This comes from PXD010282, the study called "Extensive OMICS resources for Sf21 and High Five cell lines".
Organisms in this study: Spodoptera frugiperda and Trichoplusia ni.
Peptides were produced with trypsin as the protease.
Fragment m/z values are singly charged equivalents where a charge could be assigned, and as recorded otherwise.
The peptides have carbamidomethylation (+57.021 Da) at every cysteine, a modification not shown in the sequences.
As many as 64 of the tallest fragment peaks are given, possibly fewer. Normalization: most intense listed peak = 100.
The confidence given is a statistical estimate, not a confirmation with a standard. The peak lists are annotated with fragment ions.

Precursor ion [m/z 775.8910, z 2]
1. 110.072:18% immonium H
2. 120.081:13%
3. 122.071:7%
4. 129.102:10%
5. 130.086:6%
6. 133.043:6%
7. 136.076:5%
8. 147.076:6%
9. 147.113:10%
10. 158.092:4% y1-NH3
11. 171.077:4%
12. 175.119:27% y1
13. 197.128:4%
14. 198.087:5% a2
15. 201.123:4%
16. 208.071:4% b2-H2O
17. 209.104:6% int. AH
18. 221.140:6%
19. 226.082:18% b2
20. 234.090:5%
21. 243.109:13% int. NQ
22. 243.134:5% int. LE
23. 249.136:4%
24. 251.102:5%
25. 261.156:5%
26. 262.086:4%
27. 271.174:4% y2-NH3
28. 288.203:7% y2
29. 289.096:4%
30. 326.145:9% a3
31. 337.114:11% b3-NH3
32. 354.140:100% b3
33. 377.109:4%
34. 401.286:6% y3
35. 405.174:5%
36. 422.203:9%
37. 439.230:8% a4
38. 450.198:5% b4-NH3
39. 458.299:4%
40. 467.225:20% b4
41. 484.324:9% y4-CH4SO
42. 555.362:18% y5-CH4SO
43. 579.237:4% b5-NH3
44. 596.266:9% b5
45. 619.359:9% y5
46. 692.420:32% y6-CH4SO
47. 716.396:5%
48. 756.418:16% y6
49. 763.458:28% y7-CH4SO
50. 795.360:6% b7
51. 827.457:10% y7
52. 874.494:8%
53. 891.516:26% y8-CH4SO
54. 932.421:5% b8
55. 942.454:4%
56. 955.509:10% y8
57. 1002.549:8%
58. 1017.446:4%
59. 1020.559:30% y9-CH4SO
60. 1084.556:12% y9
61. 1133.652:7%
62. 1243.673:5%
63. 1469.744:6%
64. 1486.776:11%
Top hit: (pyro)-QNQLEQAHAM(ox)LLR
Conf.: firm, 99%
PTMs: cyclisation to pyroglutamate on the N-terminus and oxidation on M10
Elemental formula: C65H107N21O21S
Calculated mass: 1549.7671 Da
Precursor error: +0.2 ppm
Explained intensity: 73%
Bonds covered: 10 of 12
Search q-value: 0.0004
Neutral mass: 1549.767 Da
Order taken from the database: Q1-N2, A9-M10